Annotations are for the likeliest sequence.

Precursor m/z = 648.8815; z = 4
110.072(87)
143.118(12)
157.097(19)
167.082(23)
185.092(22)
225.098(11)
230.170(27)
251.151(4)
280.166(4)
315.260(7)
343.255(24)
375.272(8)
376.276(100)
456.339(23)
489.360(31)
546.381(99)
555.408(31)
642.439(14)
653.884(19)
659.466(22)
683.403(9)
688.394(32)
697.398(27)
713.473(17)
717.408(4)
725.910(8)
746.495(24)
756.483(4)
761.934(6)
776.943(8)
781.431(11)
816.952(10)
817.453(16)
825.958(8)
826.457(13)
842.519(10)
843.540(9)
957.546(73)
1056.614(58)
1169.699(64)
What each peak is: 376.276 (y1), 489.360 (y2), 546.381 (y3), 659.466 (y4), 746.495 (y5), 343.255 (b1), 456.339 (b2), 555.408 (b3), 642.439 (b4), 713.473 (b5), 842.519 (b6), 957.546 (b7), 1056.614 (b8), 1169.699 (b9), 653.884 (b10^2+), 697.398 (b11^2+), 825.958 (b13^2+), 688.394 (b11-H2O^2+), 781.431 (b12-H2O^2+), 816.952 (b13-H2O^2+), 315.260 (a1), 157.097 (internal-PS-CO), 167.082 (internal-PS-H2O), 185.092 (internal-PS), 225.098 (internal-HS), 251.151 (internal-LH), 110.072 (H immonium), 230.170 (cleaved tag), 817.453 (b13-H2O^2+ iso1), 826.457 (b13^2+ iso1)
Ranking:
  [TMT6plex]-ILVSAEDVLHSWAVPSLGIK[TMT6plex] - confident, 99%
Precursor error: -4.8 ppm | Share of listed intensity explained: 93% | Protein match: Cytochrome c oxidase subunit 2 (mt-co2, Q9MIY7) | Neutral mass: 2591.497 Da

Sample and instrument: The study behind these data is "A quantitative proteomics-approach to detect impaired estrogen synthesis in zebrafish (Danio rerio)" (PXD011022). Sampled organism(s): Danio rerio. Sample conditions: material: testis; time: 21 days exposure. Cleavage enzyme: trypsin. Data were collected on Q Exactive.